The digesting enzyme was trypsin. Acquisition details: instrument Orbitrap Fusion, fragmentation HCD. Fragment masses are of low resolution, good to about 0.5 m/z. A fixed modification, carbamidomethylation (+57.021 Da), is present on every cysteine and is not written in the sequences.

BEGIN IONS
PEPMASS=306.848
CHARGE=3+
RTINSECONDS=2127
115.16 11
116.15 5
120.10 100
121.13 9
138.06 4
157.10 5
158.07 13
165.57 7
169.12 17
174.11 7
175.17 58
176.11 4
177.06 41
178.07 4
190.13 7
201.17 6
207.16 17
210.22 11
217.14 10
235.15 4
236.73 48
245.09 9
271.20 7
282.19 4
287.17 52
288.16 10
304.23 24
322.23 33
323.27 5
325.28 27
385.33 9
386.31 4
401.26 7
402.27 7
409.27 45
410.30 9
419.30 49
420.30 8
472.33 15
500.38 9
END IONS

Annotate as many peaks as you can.
120.10 (immonium F); 175.17 (y(1)+); 210.22 (y(3)++); 287.17 (b(2)-NH3+); 304.23 (b(2)+); 322.23 (y(2)+); 402.27 (y(3)-NH3+); 419.30 (y(3)+); 420.30 (y(3)+ M+1); 500.38 (b(4)+)

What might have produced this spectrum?
#1 FRPVPFR: 99%

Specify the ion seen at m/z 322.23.
mz=322.23; ion=y(2)+; description=the last 2 residues (FR), charge 1+

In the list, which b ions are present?
b2 and b4.

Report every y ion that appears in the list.
y1, y2 and y3.

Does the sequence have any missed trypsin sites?
None present.